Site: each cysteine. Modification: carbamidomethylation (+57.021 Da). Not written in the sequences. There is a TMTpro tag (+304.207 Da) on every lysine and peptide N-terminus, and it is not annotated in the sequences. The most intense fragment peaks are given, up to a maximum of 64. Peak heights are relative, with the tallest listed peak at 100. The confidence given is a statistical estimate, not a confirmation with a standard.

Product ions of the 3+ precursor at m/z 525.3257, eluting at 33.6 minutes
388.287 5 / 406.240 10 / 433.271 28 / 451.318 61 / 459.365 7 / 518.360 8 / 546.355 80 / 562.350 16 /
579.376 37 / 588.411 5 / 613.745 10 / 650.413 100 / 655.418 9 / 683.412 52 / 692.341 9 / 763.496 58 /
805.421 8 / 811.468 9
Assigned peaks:
- 451.318: y(1)
- 579.376: y(2)
- 650.413: y(3)
- 763.496: y(4)
- 433.271: b(1)
- 546.355: b(2)
- 683.412: b(3)
- 811.468: b(4)
- 406.240: b(4)++
- 562.350: y(2)-NH3
- 518.360: a(2)
- 655.418: a(3)
Peptide: QIHQIAQK (confident)
Modifications: only the fixed ones; Molecular formula: C58[13C]14H122N16[15N]4O18; Monoisotopic mass: 1572.9597 Da; Mass error: -2.8 ppm; Explained intensity: 91%; Backbone bonds with an ion: 7 of 7; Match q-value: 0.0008; From protein: NF-kappa-B-repressing factor (NKRF, O15226); Species: Homo sapiens

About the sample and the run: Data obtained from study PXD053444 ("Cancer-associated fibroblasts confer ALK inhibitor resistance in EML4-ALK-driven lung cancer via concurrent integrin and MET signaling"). Derived from Homo sapiens. Proteolysis was carried out with trypsin. Spectra were acquired on Q Exactive.